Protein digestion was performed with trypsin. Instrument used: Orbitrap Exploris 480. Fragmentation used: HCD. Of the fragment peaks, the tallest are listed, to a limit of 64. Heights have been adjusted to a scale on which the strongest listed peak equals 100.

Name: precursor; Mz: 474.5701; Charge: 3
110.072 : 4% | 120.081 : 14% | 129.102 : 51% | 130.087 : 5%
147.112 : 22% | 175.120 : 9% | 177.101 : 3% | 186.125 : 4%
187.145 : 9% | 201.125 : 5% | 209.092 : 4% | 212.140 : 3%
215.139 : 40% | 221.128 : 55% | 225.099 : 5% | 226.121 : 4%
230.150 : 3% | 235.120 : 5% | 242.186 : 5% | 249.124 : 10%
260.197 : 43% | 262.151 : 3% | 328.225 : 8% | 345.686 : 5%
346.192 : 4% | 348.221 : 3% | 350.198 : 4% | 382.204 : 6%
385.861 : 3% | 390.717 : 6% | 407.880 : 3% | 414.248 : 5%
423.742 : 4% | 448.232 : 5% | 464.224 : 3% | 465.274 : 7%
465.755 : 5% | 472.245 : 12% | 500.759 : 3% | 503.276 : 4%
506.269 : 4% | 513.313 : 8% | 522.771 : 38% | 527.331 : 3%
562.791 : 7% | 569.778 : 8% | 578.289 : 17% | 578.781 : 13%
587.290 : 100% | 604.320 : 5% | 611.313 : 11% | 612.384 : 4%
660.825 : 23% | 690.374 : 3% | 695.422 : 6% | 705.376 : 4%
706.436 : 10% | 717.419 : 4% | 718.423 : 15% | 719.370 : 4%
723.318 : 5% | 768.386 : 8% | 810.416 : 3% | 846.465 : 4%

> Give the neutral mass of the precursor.
Computed: 1420.688 Da. Method: (m/z − 1.00728) × 3.

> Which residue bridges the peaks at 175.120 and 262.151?
Peak-to-peak difference 87.031; matches serine (S), residue mass 87.032.

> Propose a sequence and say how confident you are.
TFETYHRGPASR
How sure: high, 99%

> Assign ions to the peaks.
110.07 = imm. H | 120.08 = imm. F | 175.12 = y1 | 221.13 = a2 | 226.12 = internal GPA | 249.12 = b2 | 262.15 = y2 | 382.20 = y7-NH3 2+ | 390.72 = y7 2+ | 472.25 = y8 2+ | 522.77 = y9 2+ | 578.29 = y10-H2O 2+ | 578.78 = y10-NH3 2+ | 587.29 = y10 2+ | 660.83 = y11 2+

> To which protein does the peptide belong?
Ribosomal RNA small subunit methyltransferase I (rsmI, B2UPG8), residues 194 to 205.

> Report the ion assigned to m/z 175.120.
The ion observed at m/z 175.120 is y1. It represents the last residue (R), charge 1+.

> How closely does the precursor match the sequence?
The mass error is +2.6 ppm, as the calculated m/z is 474.5689.